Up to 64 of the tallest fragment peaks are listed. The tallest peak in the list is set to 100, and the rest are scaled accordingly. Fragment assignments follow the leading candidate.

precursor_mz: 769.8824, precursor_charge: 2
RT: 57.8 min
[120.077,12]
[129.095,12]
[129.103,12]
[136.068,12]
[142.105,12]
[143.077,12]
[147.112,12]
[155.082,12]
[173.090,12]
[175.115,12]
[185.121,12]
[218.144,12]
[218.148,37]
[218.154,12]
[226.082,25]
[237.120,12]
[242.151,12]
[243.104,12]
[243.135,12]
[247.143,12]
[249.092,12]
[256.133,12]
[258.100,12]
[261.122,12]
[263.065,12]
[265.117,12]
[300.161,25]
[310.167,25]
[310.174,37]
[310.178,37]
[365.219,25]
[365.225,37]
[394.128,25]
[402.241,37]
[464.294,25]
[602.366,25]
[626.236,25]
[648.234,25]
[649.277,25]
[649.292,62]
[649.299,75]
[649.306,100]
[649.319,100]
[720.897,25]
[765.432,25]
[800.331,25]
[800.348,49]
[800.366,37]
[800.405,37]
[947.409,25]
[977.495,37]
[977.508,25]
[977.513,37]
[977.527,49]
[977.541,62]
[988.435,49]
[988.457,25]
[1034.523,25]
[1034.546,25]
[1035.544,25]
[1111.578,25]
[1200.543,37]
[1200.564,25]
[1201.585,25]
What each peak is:
147.112 → y1 +K
310.174 → y2 +Y
800.348 → y6
1200.543 → y10
649.299 → y11++ +P
242.151 → b3 +AGL
129.103 → y1-H2O
Peptide: AGLPPTTTPYDDYK (0.90)
Mods: none; Theoretical neutral mass: 1537.7300 Da; Error: +13.1 ppm; Matched intensity: 13%; Bond coverage: 5 of 13; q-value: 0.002; Taxon: Chlamydomonas reinhardtii; Neutral mass: 1537.750 Da; Residues the ladder does not order: A1-L3, P5-T8, P9-D12

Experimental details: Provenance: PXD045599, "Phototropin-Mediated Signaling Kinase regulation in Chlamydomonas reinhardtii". The sample was sourced from Chlamydomonas reinhardtii. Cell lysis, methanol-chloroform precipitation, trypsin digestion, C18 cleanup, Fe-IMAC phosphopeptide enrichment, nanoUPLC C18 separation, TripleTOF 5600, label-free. Proteins were digested with trypsin. Spectra from TripleTOF 5600.